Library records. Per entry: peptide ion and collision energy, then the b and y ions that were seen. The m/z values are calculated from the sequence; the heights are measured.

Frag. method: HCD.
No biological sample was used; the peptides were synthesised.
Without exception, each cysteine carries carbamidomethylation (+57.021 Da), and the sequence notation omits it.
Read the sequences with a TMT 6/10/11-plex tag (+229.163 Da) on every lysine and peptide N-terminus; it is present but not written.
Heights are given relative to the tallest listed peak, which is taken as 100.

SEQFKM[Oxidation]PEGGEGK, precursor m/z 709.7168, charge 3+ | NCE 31
m/z = 902.478, int = 100, annotation = y7 / m/z = 613.336, int = 96, annotation = b6++ / m/z = 676.383, int = 73, annotation = y5 / m/z = 539.818, int = 55, annotation = b5++ / m/z = 726.384, int = 54, annotation = b8++ /
m/z = 433.297, int = 38, annotation = y2 / m/z = 446.245, int = 27, annotation = b2 / m/z = 451.743, int = 23, annotation = y7++ / m/z = 574.303, int = 15, annotation = b3 / m/z = 619.361, int = 15, annotation = y4 /
m/z = 841.453, int = 14, annotation = y11++ / m/z = 847.927, int = 14, annotation = b11++ / m/z = 317.202, int = 13, annotation = b1 / m/z = 703.889, int = 13, annotation = y9++ / m/z = 721.372, int = 11, annotation = b4 /
m/z = 376.276, int = 10, annotation = y1 / m/z = 754.895, int = 10, annotation = b9++ / m/z = 777.424, int = 10, annotation = y10++ / m/z = 805.425, int = 10, annotation = y6 / m/z = 1049.513, int = 10, annotation = y8 /
m/z = 562.340, int = 8, annotation = y3 / m/z = 1078.630, int = 8, annotation = b5 / m/z = 783.405, int = 7, annotation = b10++ / m/z = 905.974, int = 6, annotation = y12++ / m/z = 1225.665, int = 6, annotation = b6 /
m/z = 661.863, int = 4, annotation = b7++

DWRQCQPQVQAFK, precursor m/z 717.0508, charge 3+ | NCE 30
m/z = 664.822, int = 100, annotation = b8++ / m/z = 345.197, int = 78, annotation = b1 / m/z = 594.381, int = 75, annotation = y3 / m/z = 722.440, int = 75, annotation = y4 / m/z = 376.276, int = 65, annotation = y1 /
m/z = 902.978, int = 64, annotation = y12++ / m/z = 523.344, int = 56, annotation = y2 / m/z = 714.356, int = 50, annotation = b9++ / m/z = 778.385, int = 43, annotation = b10++ / m/z = 552.266, int = 42, annotation = b6++ /
m/z = 821.508, int = 40, annotation = y5 / m/z = 1046.620, int = 30, annotation = y7 / m/z = 813.904, int = 23, annotation = b11++ / m/z = 687.378, int = 18, annotation = b3 / m/z = 600.793, int = 16, annotation = b7++ /
m/z = 488.237, int = 14, annotation = b5++ / m/z = 1103.525, int = 14, annotation = b6 / m/z = 523.813, int = 13, annotation = y7++ / m/z = 344.192, int = 9, annotation = b3++ / m/z = 408.222, int = 8, annotation = b4++ /
m/z = 887.438, int = 8, annotation = b12++ / m/z = 809.938, int = 6, annotation = y11++ / m/z = 531.276, int = 5, annotation = b2 / m/z = 815.436, int = 5, annotation = b4 / m/z = 949.567, int = 5, annotation = y6 /
m/z = 1328.637, int = 5, annotation = b8

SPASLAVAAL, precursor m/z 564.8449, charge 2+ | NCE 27
m/z = 756.445, int = 100, annotation = b6 / m/z = 855.514, int = 33, annotation = b7 / m/z = 203.139, int = 24, annotation = y2 / m/z = 926.551, int = 22, annotation = b8 / m/z = 685.408, int = 20, annotation = b5 /
m/z = 132.102, int = 10, annotation = y1 / m/z = 274.176, int = 10, annotation = y3 / m/z = 572.324, int = 10, annotation = b4 / m/z = 485.292, int = 6, annotation = b3 / m/z = 997.588, int = 6, annotation = b9 /
m/z = 373.245, int = 4, annotation = y4 / m/z = 414.255, int = 4, annotation = b2

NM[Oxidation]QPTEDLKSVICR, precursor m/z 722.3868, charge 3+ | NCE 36
m/z = 552.842, int = 100, annotation = y7++ / m/z = 773.927, int = 46, annotation = y11++ / m/z = 175.119, int = 31, annotation = y1 / m/z = 674.876, int = 23, annotation = y9++ / m/z = 344.213, int = 15, annotation = b1 /
m/z = 610.355, int = 15, annotation = y8++ / m/z = 1061.477, int = 15, annotation = b7 / m/z = 619.307, int = 8, annotation = b3 / m/z = 634.334, int = 8, annotation = y5 / m/z = 837.956, int = 8, annotation = y12++ /
m/z = 859.463, int = 8, annotation = b11++ / m/z = 1546.846, int = 8, annotation = y11

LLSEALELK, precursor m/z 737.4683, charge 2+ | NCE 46
m/z = 343.254, int = 100, annotation = b1 / m/z = 376.276, int = 46, annotation = y1 / m/z = 672.413, int = 46, annotation = b4 / m/z = 456.338, int = 40, annotation = b2 / m/z = 743.450, int = 38, annotation = b5 /
m/z = 489.360, int = 31, annotation = y2 / m/z = 543.370, int = 27, annotation = b3 / m/z = 618.402, int = 14, annotation = y3 / m/z = 856.534, int = 13, annotation = b6 / m/z = 985.577, int = 10, annotation = b7 /
m/z = 731.486, int = 8, annotation = y4 / m/z = 802.524, int = 7, annotation = y5 / m/z = 1018.598, int = 4, annotation = y7 / m/z = 931.566, int = 2, annotation = y6 / m/z = 1131.682, int = 2, annotation = y8 /
m/z = 1098.661, int = 1, annotation = b8

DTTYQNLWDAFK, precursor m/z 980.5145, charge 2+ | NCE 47
m/z = 345.197, int = 100, annotation = b1 / m/z = 376.276, int = 51, annotation = y1 / m/z = 547.292, int = 49, annotation = b3 / m/z = 446.245, int = 46, annotation = b2 / m/z = 594.381, int = 24, annotation = y3 /
m/z = 710.356, int = 20, annotation = b4 / m/z = 838.414, int = 19, annotation = b5 / m/z = 523.344, int = 17, annotation = y2 / m/z = 952.457, int = 15, annotation = b6 / m/z = 709.408, int = 7, annotation = y4 /
m/z = 895.488, int = 3, annotation = y5 / m/z = 1065.541, int = 2, annotation = b7

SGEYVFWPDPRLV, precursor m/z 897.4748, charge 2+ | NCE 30
m/z = 484.324, int = 100, annotation = y4 / m/z = 1310.625, int = 34, annotation = b9 / m/z = 912.466, int = 11, annotation = b6 / m/z = 765.398, int = 9, annotation = b5 / m/z = 1098.546, int = 9, annotation = b7 /
m/z = 666.330, int = 4, annotation = b4 / m/z = 503.266, int = 3, annotation = b3 / m/z = 317.202, int = 1, annotation = b1 / m/z = 696.404, int = 1, annotation = y6 / m/z = 782.393, int = 1, annotation = b11++ /
m/z = 882.483, int = 1, annotation = y7

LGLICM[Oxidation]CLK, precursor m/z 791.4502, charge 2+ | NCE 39
m/z = 513.360, int = 100, annotation = b3 / m/z = 400.276, int = 71, annotation = b2 / m/z = 376.276, int = 69, annotation = y1 / m/z = 343.254, int = 66, annotation = b1 / m/z = 626.444, int = 50, annotation = b4 /
m/z = 489.360, int = 33, annotation = y2 / m/z = 649.390, int = 28, annotation = y3 / m/z = 786.474, int = 22, annotation = b5 / m/z = 956.456, int = 3, annotation = y5 / m/z = 796.426, int = 2, annotation = y4 /
m/z = 1239.646, int = 2, annotation = y8 / m/z = 1069.541, int = 1, annotation = y6 / m/z = 1093.541, int = 1, annotation = b7

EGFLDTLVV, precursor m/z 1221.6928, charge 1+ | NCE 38
m/z = 791.414, int = 100, annotation = b5 / m/z = 563.303, int = 53, annotation = b3 / m/z = 416.234, int = 34, annotation = b2 / m/z = 892.461, int = 33, annotation = b6 / m/z = 359.213, int = 29, annotation = b1 /
m/z = 676.387, int = 18, annotation = b4 / m/z = 1005.545, int = 11, annotation = b7 / m/z = 1104.614, int = 4, annotation = b8

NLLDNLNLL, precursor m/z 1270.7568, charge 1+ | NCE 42
m/z = 344.213, int = 100, annotation = b1 / m/z = 457.297, int = 39, annotation = b2 / m/z = 685.408, int = 37, annotation = b4 / m/z = 570.381, int = 13, annotation = b3 / m/z = 799.451, int = 12, annotation = b5 /
m/z = 912.535, int = 2, annotation = b6

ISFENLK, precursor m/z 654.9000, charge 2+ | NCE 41
m/z = 376.276, int = 100, annotation = y1 / m/z = 343.254, int = 93, annotation = b1 / m/z = 820.440, int = 63, annotation = b5 / m/z = 706.397, int = 52, annotation = b4 / m/z = 430.286, int = 50, annotation = b2 /
m/z = 966.546, int = 49, annotation = y6 / m/z = 603.403, int = 42, annotation = y3 / m/z = 489.360, int = 41, annotation = y2 / m/z = 577.355, int = 28, annotation = b3 / m/z = 933.524, int = 24, annotation = b6 /
m/z = 732.445, int = 21, annotation = y4 / m/z = 879.514, int = 13, annotation = y5

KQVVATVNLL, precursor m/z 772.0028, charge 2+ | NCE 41
m/z = 492.834, int = 100, annotation = b5++ / m/z = 543.358, int = 58, annotation = b6++ / m/z = 715.487, int = 19, annotation = b2 / m/z = 587.428, int = 16, annotation = b1 / m/z = 814.555, int = 15, annotation = b3 /
m/z = 913.624, int = 12, annotation = b4 / m/z = 649.913, int = 9, annotation = b8++ / m/z = 984.661, int = 9, annotation = b5 / m/z = 245.186, int = 5, annotation = y2 / m/z = 592.892, int = 5, annotation = b7++ /
m/z = 1085.708, int = 5, annotation = b6 / m/z = 132.102, int = 2, annotation = y1

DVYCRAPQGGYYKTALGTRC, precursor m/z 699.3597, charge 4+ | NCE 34
m/z = 462.234, int = 100, annotation = b5++ / m/z = 345.197, int = 89, annotation = b1 / m/z = 607.329, int = 84, annotation = b3 / m/z = 444.266, int = 74, annotation = b2 / m/z = 179.048, int = 47, annotation = y1 /
m/z = 677.340, int = 47, annotation = y6 / m/z = 731.390, int = 32, annotation = y10++ / m/z = 788.411, int = 32, annotation = y12++ / m/z = 900.967, int = 32, annotation = y14++ / m/z = 493.219, int = 26, annotation = y4 /
m/z = 497.753, int = 21, annotation = b6++ / m/z = 667.330, int = 21, annotation = b10++ / m/z = 730.379, int = 21, annotation = b15+++ / m/z = 778.388, int = 21, annotation = y7 / m/z = 784.391, int = 21, annotation = y18+++ /
m/z = 606.303, int = 16, annotation = y5 / m/z = 706.700, int = 16, annotation = b14+++ / m/z = 767.360, int = 16, annotation = b4 / m/z = 335.150, int = 11, annotation = y2 / m/z = 568.326, int = 11, annotation = y8++ /
m/z = 610.308, int = 11, annotation = b8++ / m/z = 649.858, int = 11, annotation = y9++ / m/z = 673.017, int = 11, annotation = b13+++ / m/z = 748.861, int = 11, annotation = b11++ / m/z = 759.900, int = 11, annotation = y11++ /
m/z = 768.073, int = 11, annotation = b16+++ / m/z = 787.081, int = 11, annotation = b17+++ / m/z = 817.414, int = 11, annotation = y19+++ / m/z = 820.763, int = 11, annotation = b18+++ / m/z = 852.440, int = 11, annotation = y13++ /
m/z = 936.485, int = 11, annotation = y15++ / m/z = 436.197, int = 5, annotation = y3 / m/z = 600.980, int = 5, annotation = y14+++ / m/z = 638.819, int = 5, annotation = b9++ / m/z = 830.393, int = 5, annotation = b12++